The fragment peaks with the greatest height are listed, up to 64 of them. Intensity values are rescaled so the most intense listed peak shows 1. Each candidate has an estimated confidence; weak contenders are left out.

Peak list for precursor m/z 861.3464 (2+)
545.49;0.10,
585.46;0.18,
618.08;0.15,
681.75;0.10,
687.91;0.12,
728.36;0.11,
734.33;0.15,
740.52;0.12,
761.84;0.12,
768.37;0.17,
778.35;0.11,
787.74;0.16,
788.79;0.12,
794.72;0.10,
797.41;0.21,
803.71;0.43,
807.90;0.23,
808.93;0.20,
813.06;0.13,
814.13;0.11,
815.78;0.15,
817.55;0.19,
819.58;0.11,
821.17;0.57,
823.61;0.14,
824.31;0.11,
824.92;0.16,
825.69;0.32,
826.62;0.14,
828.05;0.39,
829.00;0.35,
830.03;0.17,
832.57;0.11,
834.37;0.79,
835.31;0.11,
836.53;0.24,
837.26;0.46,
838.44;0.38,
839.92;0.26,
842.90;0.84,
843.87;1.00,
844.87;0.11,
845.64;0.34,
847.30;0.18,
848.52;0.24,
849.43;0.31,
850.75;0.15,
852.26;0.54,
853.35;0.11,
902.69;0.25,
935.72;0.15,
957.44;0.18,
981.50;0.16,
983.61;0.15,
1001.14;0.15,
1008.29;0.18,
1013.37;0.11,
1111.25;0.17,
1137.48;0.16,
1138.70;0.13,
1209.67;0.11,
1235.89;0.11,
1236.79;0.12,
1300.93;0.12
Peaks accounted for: 585.46 -> y5, 797.41 -> y14++, 852.26 -> prec-H2O++, 1137.48 -> b10
Best hit: KDNESMDDSDYTSSK (confidence 90%)
Modified residues: none
Calculated mass: 1720.6734 Da
Cleavages seen: 2 of 14
Species: Selaginella moellendorffii
Neutral mass: 1720.678 Da
Order not shown by the fragments: D2-D10, Y11-K15

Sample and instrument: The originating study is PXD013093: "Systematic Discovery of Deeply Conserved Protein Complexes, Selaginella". The sample derives from Selaginella moellendorffii. Sample conditions: run type: fraction series; material: green tissue; extract: native protein extract, size exclusion chromatography; fraction: SEC fraction 20. Cleaved with trypsin. Source instrument: Orbitrap Fusion Lumos. The fragment scans are low resolution (about ±0.5 m/z).